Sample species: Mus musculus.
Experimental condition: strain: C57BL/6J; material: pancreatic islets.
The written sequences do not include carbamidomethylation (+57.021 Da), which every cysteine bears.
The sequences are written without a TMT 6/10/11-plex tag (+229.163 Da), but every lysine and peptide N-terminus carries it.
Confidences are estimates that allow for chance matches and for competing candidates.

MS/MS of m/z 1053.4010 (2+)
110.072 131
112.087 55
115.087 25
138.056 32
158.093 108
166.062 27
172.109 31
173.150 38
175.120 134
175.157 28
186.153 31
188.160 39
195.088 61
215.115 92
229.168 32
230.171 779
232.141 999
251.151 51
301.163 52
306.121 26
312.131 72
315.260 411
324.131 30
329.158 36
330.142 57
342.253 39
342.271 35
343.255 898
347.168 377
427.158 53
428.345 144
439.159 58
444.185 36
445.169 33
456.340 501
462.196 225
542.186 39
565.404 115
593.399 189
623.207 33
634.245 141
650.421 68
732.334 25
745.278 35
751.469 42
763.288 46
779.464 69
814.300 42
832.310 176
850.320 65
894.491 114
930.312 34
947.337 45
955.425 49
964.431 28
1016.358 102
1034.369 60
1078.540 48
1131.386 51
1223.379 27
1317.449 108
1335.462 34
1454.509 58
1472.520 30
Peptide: LIHGEDS[+79.9663]DS[+79.9663]EGDDDGR
Posterior probability: 99%
Modified residues: phosphorylation on S7 and phosphorylation on S9
Elemental formula: C74[13C]4H123N22[15N]O41P2
Error: +2.3 ppm
Matched intensity: 83%
Protein's organism: Mus musculus
Interpreted peaks:
mz,ion
232.141,y2
343.255,b1
230.171,cleaved tag
456.340,b2
315.260,a1
347.168,y3
462.196,y4
593.399,b3
832.310,y8-H3PO4
428.345,a2
634.245,y6
175.120,y1
110.072,immonium H
565.404,a3
894.491,b6
158.093,y1-NH3
215.115,y2-NH3
779.464,b5
650.421,b4
195.088,int HG
439.159,int HGED
330.142,y3-NH3
112.087,immonium R-NH3
251.151,int IH
1078.540,b8-H3PO4
763.288,y7
947.337,y9-H3PO4
751.469,a5
329.158,y3-H2O
444.185,y4-H2O
745.278,y7-H2O
445.169,y4-NH3
324.131,int HGE
306.121,int HGE-H2O